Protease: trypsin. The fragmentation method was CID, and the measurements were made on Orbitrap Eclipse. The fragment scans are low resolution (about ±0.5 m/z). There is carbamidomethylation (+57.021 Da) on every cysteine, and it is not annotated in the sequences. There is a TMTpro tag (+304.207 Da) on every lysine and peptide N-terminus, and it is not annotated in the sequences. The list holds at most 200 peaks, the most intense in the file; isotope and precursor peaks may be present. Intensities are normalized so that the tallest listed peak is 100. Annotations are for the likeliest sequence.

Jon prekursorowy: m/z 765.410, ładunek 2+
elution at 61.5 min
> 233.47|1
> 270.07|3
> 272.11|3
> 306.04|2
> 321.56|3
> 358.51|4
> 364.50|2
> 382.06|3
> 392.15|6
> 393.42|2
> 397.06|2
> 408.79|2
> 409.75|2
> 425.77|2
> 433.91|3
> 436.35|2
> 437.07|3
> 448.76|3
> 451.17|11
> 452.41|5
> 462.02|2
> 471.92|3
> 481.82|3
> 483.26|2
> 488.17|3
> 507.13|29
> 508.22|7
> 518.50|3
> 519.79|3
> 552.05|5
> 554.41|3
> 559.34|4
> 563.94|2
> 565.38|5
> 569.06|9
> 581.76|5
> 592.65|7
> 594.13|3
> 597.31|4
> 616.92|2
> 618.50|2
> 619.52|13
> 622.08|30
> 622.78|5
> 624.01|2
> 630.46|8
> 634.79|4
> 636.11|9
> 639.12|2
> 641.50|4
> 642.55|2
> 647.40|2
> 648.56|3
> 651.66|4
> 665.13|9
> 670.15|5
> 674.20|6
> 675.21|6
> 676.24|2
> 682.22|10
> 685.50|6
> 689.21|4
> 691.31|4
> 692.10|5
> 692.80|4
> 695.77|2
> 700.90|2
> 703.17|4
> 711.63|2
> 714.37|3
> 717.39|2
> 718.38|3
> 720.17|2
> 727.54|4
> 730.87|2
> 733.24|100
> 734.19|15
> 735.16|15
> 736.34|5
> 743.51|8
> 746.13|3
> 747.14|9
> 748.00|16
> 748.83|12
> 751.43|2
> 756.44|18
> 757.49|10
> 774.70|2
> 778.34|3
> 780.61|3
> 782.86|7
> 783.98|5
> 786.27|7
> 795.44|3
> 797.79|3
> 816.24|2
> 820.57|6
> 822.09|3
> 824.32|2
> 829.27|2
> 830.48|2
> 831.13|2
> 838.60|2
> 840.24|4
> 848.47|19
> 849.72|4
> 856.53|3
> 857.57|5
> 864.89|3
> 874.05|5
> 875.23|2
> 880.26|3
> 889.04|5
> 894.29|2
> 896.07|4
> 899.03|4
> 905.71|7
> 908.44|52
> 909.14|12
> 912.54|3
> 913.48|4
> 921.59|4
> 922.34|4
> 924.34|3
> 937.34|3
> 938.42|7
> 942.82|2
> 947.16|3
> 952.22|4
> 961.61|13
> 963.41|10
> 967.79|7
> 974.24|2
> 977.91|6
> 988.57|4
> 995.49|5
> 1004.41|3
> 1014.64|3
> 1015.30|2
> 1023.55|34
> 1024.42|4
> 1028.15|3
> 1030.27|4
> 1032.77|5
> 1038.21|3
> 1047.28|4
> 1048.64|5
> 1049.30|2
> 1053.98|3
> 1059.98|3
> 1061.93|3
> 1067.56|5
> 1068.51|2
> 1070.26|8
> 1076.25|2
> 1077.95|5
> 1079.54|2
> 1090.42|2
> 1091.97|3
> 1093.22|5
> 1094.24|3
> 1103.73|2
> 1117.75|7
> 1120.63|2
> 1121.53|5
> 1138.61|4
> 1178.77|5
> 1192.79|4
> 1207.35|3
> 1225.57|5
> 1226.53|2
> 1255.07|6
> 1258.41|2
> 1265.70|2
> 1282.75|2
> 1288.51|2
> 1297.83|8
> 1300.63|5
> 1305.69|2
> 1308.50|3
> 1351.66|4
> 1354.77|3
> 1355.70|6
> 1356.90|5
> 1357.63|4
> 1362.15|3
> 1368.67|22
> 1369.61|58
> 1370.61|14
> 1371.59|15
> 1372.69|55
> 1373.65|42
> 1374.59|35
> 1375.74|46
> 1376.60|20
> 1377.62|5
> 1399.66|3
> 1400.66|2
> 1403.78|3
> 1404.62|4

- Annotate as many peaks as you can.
  y5 569.06 | y6 682.22 | y7 795.44 | y8 908.44 | y9 1023.55 | b1 392.15 | b2 507.13 | b3 622.08 | b4 735.16 | b5 848.47 | b6 961.61 | b7 1048.64 | b10 1355.70 | y6-NH3 665.13 | precursor-H2O(2+) 756.44 | b2 M+1 508.22 | b4 M+1 736.34 | y9 M+1 1024.42

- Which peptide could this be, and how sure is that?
  1. SDDIILSSGYR	confident